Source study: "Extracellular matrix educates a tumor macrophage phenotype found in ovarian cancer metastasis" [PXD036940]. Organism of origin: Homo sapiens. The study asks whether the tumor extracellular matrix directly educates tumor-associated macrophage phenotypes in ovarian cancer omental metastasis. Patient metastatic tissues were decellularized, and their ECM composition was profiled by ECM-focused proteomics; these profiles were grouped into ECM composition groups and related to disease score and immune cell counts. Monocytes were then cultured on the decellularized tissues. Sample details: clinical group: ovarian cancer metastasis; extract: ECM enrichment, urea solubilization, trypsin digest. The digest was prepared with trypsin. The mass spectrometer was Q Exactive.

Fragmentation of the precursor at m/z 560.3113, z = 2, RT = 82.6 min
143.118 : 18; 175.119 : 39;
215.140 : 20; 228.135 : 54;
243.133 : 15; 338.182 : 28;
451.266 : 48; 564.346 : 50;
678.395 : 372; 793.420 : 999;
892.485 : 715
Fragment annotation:
175.119 → y1
228.135 → b3
338.182 → y2
451.266 → y3
564.346 → y4
678.395 → y5
793.420 → y6
892.485 → y7
Top hit: GGIVDNILYR, 99%
Formula: C50H82N14O15; Theoretical neutral mass: 1118.6084 Da; Precursor mass error: -0.3 ppm; Protein: Cytochrome c oxidase subunit 7A1, mitochondrial (COX7A1, P24310); Location: 45-54; Taxon: Homo sapiens; Residues the ladder does not order: G1-I3